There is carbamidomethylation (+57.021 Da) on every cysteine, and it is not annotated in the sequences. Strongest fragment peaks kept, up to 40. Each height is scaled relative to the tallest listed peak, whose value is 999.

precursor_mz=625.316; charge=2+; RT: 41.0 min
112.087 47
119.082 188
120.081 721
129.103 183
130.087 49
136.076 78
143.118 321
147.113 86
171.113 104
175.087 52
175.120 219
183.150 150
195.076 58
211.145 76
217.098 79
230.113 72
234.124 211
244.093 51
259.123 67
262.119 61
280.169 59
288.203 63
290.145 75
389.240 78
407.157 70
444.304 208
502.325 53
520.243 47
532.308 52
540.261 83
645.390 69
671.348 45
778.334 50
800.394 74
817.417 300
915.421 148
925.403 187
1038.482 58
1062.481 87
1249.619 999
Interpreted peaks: 175.120 = y1+ | 288.203 = y2+ | 444.304 = y3+ | 817.417 = y6+ | 540.261 = y8++ | 171.113 = b2+ | 671.348 = y5-NH3+ | 800.394 = y6-NH3+ | 915.421 = y7-NH3+ | 1062.481 = y8-NH3+ | 143.118 = a2+ | 1249.619 = precursor+ | 112.087 = imm(R-NH3) | 120.081 = imm(F)
Best hit: GLFDEEDRLR (prob. 99%)
Mods: none; Theoretical neutral mass: 1248.6099 Da; Cleavages seen: 5 of 9; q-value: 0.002; Precursor neutral mass: 1248.617 Da; Residues the ladder does not order: G1-L2, F3-D4, E5-D7

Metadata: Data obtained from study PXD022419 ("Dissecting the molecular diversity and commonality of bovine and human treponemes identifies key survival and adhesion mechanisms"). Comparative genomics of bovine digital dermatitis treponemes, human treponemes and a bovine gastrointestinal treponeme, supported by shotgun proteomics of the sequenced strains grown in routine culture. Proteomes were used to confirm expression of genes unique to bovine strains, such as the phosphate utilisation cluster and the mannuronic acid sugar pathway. Cleavage enzyme: trypsin. The mass spectrometer was Q Exactive.